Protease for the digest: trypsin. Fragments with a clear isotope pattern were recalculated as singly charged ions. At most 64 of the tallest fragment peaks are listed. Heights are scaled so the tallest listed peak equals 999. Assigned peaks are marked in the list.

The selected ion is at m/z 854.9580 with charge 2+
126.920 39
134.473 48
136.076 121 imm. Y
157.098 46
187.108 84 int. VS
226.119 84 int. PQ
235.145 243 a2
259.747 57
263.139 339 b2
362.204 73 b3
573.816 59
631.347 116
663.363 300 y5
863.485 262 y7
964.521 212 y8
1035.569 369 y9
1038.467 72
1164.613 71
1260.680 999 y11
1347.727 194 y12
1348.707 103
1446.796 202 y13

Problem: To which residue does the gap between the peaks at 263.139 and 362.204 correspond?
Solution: Observed difference: 99.065. Matching residue: valine (V). Residue mass: 99.068.

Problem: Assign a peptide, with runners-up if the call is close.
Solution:
1. YVVSPQATSIPMIFR	confident, 99%